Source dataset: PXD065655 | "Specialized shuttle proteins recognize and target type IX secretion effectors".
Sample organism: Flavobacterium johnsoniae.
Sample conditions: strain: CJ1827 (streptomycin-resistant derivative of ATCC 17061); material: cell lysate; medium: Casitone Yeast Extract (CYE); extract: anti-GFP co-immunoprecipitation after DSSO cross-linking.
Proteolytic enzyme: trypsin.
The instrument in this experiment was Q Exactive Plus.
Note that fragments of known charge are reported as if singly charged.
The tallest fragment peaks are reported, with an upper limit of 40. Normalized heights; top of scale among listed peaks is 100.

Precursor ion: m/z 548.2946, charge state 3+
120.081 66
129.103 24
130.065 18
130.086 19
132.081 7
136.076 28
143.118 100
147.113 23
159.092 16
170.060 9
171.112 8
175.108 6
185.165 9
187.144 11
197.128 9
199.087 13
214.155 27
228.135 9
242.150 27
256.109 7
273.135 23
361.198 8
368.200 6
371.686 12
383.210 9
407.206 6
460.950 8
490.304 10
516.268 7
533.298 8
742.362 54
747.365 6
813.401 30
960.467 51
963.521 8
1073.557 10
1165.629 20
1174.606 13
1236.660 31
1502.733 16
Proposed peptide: [Carbamidomethyl]-IAVQTIFAPEHGFR
Est. probability: 80%
Other possibilities: none
Observed mass: 1641.862 Da
Peaks accounted for: y4 at 516.268 | y6 at 742.362 | y6++ at 371.686 | y7 at 813.401 | y7++ at 407.206 | y8 at 960.467 | y9 at 1073.557 | y10 at 1174.606 | b1 at 171.112 | b2 at 242.150 | y3-H2O at 361.198 | a1 at 143.118 | a2 at 214.155 | int. VQ at 228.135 | immonium F at 120.081